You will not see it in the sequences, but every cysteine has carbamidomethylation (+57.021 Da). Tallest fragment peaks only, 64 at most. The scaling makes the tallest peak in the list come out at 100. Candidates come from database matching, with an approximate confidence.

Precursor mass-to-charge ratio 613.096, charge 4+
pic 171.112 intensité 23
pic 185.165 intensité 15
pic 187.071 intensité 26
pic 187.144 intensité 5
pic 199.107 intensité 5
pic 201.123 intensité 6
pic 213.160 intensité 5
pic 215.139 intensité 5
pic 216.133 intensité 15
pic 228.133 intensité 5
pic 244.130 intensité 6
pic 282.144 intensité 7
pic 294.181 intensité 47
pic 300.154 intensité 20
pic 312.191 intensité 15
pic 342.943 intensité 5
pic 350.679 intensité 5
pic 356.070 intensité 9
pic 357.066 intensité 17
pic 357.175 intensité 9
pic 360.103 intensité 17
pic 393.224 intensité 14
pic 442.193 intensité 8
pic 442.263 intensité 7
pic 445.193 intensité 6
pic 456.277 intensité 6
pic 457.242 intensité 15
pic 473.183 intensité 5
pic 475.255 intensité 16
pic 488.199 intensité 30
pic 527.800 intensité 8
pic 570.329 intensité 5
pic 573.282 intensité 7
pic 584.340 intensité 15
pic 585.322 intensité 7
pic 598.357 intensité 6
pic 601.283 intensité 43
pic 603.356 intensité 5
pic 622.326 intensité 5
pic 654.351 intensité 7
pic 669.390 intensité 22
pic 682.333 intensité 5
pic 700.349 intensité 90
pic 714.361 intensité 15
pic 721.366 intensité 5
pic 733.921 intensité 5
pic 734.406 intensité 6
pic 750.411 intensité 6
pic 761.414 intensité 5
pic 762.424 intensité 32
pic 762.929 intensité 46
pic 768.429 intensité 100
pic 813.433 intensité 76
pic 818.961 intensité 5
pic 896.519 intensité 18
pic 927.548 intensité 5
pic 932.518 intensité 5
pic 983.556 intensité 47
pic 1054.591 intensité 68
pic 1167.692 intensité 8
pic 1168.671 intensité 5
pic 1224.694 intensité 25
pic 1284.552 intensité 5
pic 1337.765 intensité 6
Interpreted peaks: -
Match: no confident match
Neutral mass: 2448.355 Da

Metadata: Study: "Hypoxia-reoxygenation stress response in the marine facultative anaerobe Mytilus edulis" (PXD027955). Source species: Mytilus edulis. Proteolysis was carried out with trypsin. Spectra from Q Exactive.